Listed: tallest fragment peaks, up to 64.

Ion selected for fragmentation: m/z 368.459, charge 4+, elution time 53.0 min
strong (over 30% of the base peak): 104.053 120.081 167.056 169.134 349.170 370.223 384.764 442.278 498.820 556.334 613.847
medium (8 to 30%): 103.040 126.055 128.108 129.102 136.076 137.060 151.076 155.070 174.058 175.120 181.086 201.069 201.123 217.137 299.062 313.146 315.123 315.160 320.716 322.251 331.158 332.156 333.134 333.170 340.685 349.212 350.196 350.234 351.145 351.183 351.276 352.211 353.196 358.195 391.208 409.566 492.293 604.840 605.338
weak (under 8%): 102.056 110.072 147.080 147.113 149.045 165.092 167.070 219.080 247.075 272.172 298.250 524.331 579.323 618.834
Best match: LMDDLDKVLRPR [high]
Modified residues: none | Chemical formula: C63H111N19O19S | Calculated mass: 1469.8024 Da | Share of listed intensity explained: 40% | Bond coverage: 8 of 11 | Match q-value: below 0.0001 | Observed mass: 1469.807 Da
Peaks accounted for:
m/z 104.053: imm M
m/z 175.120: y1
m/z 217.137: a2
m/z 272.172: y2
m/z 320.716: y5²⁺
m/z 384.764: y6²⁺
m/z 409.566: y10³⁺
m/z 442.278: y7²⁺
m/z 498.820: y8²⁺
m/z 524.331: y4-NH3
m/z 556.334: y9²⁺
m/z 604.840: y10-H2O²⁺
m/z 605.338: y10-NH3²⁺
m/z 613.847: y10²⁺

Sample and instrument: Species listed for the study: Homo sapiens and Mus musculus. Sample conditions: strain: hiPSC-derived induced neurons; material: induced neurons; time: 3 weeks; extract: postsynaptic density fraction. The sample was digested using trypsin. How were the spectra acquired? On Q Exactive, using HCD.